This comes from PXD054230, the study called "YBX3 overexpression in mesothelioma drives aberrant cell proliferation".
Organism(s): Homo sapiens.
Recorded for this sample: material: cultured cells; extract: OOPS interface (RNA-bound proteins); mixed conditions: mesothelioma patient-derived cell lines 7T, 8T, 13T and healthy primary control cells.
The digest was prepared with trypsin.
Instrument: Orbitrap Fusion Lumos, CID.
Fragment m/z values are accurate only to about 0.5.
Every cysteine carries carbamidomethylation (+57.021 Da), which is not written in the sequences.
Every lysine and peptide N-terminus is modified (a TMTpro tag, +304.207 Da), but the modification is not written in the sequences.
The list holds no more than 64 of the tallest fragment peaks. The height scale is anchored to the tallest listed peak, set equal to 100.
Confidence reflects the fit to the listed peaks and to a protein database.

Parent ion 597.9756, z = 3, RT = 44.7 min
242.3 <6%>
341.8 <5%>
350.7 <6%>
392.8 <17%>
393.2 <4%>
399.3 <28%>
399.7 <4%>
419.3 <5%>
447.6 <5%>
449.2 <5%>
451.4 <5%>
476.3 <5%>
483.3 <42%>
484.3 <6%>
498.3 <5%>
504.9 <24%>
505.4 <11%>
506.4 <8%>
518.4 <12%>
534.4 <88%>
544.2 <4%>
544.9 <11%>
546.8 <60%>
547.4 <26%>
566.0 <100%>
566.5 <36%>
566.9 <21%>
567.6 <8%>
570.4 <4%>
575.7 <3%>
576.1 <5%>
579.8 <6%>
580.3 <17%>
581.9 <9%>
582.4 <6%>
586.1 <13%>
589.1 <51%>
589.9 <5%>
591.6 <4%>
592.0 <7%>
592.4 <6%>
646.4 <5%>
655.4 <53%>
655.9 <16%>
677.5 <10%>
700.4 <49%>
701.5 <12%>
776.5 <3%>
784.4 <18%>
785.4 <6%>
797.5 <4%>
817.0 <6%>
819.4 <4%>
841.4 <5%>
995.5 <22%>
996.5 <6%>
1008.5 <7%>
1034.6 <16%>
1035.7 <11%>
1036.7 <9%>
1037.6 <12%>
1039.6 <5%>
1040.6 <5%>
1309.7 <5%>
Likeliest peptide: SGPPGPPGGPGM[Oxidation]PPGGR
Confidence: fairly confident
Chemical formula: C71[13C]7H123N21[15N]2O23S | Taxon: Homo sapiens | Measured neutral mass: 1790.905 Da | Order not fixed by the main ion series: S1-G2, P3-G5, P7-G8, P10-G11, P13-R17
What each peak is: 242.3: y5++, 392.8: y8++, 399.3: b6++, 449.2: b2+, 476.3: b8++, 483.3: y5+, 484.3: y5+ isotope, 498.3: y11++, 504.9: b9++, 518.4: a3+, 546.8: y12++, 581.9: b11++, 646.4: b12-H2O++, 655.4: b12++, 700.4: b5+, 701.5: b5+ isotope, 784.4: y8+, 785.4: y8+ isotope, 797.5: b6+, 841.4: y9+, 995.5: y11+, 996.5: y11+ isotope, 1008.5: b9+, 1309.7: b12+